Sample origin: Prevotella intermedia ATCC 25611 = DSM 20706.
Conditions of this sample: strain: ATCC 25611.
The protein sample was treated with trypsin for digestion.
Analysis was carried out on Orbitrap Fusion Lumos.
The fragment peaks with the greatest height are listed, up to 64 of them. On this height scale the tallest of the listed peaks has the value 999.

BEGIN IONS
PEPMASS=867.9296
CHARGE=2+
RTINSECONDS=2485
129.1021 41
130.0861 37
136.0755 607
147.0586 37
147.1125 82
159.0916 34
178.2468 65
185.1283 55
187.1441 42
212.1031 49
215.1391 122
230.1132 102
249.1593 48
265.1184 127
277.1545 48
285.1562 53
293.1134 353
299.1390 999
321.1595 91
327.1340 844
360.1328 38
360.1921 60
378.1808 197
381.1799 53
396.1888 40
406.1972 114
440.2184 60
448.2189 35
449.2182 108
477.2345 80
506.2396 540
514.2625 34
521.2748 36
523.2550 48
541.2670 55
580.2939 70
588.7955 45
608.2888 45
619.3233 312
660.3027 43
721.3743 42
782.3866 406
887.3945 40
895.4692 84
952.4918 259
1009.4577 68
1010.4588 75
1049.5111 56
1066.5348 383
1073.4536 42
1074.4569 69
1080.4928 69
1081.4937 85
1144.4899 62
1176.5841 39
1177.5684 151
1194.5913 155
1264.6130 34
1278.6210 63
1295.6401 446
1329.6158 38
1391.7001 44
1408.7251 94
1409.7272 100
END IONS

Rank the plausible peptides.
YYITQNGLYLGAGC[Propionamide]K
Probability: 90%

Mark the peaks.
129.1021: y1-H2O, 130.0861: y1-NH3, 136.0755: immonium Y, 147.1125: y1, 187.1441: internal IT-CO, 212.1031: internal TQ-H2O, 215.1391: internal IT, 230.1132: internal TQ, 249.1593: internal YI-CO, 277.1545: internal YI, 285.1562: internal NGL, 299.1390: a2, 321.1595: y2, 327.1340: b2, 360.1328: internal GAGC[Propionamide], 378.1808: y3, 440.2184: b3, 448.2189: internal NGLY, 449.2182: y4, 506.2396: y5, 523.2550: b4-H2O, 541.2670: b4, 619.3233: y6, 782.3866: y7, 895.4692: y8, 952.4918: y9, 1049.5111: y10-NH3, 1066.5348: y10, 1177.5684: y11-NH3, 1194.5913: y11, 1278.6210: y12-NH3, 1295.6401: y12, 1391.7001: y13-NH3, 1408.7251: y13, 1409.7272: y13 isotope

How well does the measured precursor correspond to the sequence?
Theoretical m/z = 867.9296, thus error = 0.0 ppm.

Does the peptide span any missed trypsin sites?
It has none.

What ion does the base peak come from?
The ion a2 accounts for m/z 299.1390: the first 2 residues (YY), charge 1+, minus CO.